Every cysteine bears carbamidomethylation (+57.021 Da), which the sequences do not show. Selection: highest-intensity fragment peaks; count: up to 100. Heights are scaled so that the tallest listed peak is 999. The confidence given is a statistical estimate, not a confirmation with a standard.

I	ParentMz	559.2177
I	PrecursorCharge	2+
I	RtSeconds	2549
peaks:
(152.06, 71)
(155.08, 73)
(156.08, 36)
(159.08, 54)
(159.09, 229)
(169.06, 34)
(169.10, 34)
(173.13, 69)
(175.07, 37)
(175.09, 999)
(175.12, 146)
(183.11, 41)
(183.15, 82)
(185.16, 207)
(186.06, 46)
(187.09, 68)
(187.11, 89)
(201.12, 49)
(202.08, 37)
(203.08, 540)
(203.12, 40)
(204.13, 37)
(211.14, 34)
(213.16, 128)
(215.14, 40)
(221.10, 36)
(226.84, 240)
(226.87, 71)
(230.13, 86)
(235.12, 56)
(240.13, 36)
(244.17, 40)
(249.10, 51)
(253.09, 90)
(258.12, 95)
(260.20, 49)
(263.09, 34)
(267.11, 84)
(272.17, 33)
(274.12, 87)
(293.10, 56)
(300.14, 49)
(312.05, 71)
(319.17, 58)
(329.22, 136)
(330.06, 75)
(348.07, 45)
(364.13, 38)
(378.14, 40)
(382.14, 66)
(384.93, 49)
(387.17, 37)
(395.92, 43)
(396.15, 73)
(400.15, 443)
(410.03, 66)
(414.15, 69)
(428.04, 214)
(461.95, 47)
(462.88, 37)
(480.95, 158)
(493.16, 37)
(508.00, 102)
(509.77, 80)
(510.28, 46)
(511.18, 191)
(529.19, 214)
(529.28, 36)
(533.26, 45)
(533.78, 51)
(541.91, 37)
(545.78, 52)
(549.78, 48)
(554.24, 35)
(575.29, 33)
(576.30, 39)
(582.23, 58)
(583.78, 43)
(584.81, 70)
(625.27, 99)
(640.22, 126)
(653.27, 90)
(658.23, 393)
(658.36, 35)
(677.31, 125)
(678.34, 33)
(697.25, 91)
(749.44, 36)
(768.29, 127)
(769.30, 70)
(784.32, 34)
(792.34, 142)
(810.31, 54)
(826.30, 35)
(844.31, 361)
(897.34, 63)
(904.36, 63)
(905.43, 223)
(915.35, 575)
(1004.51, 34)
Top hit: AMAWEEHDE [99%]
Mods: none
Chemical formula: C47H64N12O18S
Calculated monoisotopic mass: 1116.4182 Da
Intensity explained: 48%
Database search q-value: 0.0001
Protein match: Glycerol kinase (glpK, P0A6F4)
Species: Escherichia coli
Fragment annotation:
immonium W: 159.09
a2: 175.09
b2: 203.08
int(AW-CO): 230.13
int(EH-H2O): 249.10
int(HD): 253.09
int(AW): 258.12
y2: 263.09
int(EH): 267.11
b3: 274.12
int(EEH-H2O): 378.14
y3-H2O: 382.14
int(EEH): 396.15
y3: 400.15
y4-H2O: 511.18
y4: 529.19
y5-H2O: 640.22
y5: 658.23
y6-H2O: 826.30
y6: 844.31
y7-H2O: 897.34
y7: 915.35

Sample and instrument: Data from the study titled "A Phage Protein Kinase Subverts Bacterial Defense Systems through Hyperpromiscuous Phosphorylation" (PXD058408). The specimen is from Escherichia coli. Sample conditions: material: cells. The sample was digested using trypsin. The method of fragmentation was HCD.